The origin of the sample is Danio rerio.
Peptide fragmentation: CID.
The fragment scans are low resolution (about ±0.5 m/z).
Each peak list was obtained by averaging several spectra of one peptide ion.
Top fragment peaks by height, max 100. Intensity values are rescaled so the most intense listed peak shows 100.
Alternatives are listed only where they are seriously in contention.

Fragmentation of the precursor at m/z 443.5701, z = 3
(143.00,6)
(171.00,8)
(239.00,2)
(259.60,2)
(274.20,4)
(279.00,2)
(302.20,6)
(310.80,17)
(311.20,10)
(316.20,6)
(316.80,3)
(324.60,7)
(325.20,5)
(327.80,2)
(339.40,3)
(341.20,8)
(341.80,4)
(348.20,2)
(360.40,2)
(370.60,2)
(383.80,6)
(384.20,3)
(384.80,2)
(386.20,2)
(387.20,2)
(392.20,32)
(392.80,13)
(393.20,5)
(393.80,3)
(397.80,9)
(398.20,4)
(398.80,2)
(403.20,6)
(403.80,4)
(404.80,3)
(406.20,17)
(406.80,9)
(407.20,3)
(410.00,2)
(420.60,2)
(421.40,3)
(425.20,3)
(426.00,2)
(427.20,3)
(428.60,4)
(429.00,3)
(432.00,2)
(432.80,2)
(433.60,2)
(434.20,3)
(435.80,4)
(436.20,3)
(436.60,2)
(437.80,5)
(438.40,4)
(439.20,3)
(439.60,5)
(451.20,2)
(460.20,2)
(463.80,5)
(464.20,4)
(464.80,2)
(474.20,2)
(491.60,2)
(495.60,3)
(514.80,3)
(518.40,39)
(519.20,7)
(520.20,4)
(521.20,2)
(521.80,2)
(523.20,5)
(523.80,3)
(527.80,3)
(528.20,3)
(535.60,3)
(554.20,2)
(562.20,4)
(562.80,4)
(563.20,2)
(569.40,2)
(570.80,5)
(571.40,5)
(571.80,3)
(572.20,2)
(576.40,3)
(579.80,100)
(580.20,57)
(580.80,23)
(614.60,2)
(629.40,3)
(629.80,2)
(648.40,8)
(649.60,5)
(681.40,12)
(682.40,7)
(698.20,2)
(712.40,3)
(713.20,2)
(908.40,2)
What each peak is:
274.20,y2
341.20,y5++
406.20,b7++
421.40,b4
518.40,y4
579.80,y9++
648.40,b6
681.40,y5
682.40,y5 iso1
Peptide call: AVLHNIYDEVR - firm
Mods: none; Elemental formula: C59H93N17O18; Calculated mass: 1327.6884 Da; Backbone bonds with an ion: 5 of 10